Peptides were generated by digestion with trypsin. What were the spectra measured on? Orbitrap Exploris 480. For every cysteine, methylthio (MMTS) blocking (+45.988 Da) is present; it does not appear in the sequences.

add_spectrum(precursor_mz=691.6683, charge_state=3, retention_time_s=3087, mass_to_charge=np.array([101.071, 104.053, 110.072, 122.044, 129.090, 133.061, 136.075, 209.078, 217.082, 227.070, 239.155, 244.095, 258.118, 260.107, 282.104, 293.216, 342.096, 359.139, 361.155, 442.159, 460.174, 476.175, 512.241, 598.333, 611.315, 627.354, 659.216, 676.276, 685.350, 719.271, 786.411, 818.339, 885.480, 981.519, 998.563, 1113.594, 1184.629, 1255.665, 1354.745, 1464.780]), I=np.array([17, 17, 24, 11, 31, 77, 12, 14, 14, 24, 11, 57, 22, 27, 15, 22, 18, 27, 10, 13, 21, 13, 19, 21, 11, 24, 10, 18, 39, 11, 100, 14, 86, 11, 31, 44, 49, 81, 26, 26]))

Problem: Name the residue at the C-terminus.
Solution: That is lysine (K).

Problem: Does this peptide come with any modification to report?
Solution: No modifications to list.

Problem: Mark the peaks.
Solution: 598.333 is y5, 786.411 is y7, 885.480 is y8, 998.563 is y9, 1113.594 is y10, 1184.629 is y11, 1255.665 is y12, 1354.745 is y13, 244.095 is b2, 460.174 is b4, 719.271 is b6, 818.339 is b7, 1464.780 is y14-H2O, 227.070 is b2-NH3, 342.096 is b3-NH3, 442.159 is b4-H2O, 217.082 is internal-DT, 260.107 is internal-MQ, 361.155 is internal-TMQ, 101.071 is immonium Q, 104.053 is immonium M, 110.072 is immonium H

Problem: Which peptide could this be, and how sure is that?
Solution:
1. DQDTMQVAADIVTSSHVQK | high, 99%

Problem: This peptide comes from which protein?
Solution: Vitellogenin (EOD39_12989, A0A662YPP2, Acipenser ruthenus), residues 405 to 423.

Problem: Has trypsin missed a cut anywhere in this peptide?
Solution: The peptide contains none.

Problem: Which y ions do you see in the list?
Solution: y5, y7, y8, y9, y10, y11, y12 and y13.

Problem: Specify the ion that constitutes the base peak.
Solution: The ion y7 accounts for m/z 786.411: the last 7 residues (TSSHVQK), charge 1+.